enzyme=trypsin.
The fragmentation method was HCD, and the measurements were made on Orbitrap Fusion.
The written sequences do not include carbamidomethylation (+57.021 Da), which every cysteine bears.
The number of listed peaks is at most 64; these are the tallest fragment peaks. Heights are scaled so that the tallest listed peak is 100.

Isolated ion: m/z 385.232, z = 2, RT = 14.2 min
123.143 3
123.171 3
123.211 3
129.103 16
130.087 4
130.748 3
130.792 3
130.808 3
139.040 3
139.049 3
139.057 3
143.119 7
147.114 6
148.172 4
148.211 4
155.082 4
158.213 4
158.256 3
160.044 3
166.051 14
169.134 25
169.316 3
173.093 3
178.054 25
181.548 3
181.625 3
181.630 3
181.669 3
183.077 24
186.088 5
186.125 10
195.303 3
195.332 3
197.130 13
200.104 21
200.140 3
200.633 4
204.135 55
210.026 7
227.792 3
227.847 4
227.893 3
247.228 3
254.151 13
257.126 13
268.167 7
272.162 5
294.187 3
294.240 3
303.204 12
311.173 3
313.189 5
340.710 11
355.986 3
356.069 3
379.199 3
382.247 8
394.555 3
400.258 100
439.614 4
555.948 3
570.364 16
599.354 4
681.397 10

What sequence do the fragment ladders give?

The precursor ion at m/z 385.232 carries charge 2+, so its neutral mass is 768.449 Da.

Take water plus a proton (19.018) as the start and read the y series from the C-terminus:
y1 147.114: +128.096 = K
y2 204.135: +57.021 = G
y3 303.204: +99.069 = V
y4 400.258: +97.054 = P
y6 570.364: +170.106 = a gap that could be A + V, or G + L/I
From the final y ion to the full peptide (MH+): 199.09 = a gap that could be A + Q

b series, N-terminal residue first, counted from a proton (1.007):
b2 200.104: +199.097 = a gap that could be A + Q
b3 257.126: +57.022 = G

Given the precursor mass, the b ion at 257.126 and the y ion at 400.258 break bonds that are 113.08 apart: L/I

Reading, N- to C-terminus: <gap 199.097>GLPVGK (unresolved stretches are given as masses). L = Leu or Ile.

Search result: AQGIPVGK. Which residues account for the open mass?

199.097 Da is AQ, whose residues add up to 199.096.
Calculated mass 768.449 Da; observed 768.449 Da.

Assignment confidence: firm, 99%
Explained peaks: 147.114 -> y1 | 204.135 -> y2 | 303.204 -> y3 | 400.258 -> y4 | 200.633 -> y4++ | 570.364 -> y6 | 200.104 -> b2 | 257.126 -> b3 | 129.103 -> y1-H2O | 130.087 -> y1-NH3 | 186.125 -> y2-H2O | 382.247 -> y4-H2O | 681.397 -> y7-NH3 | 183.077 -> b2-NH3 | 169.134 -> int PV-CO | 186.088 -> int QG | 197.130 -> int PV | 254.151 -> int PVG | 268.167 -> int GIP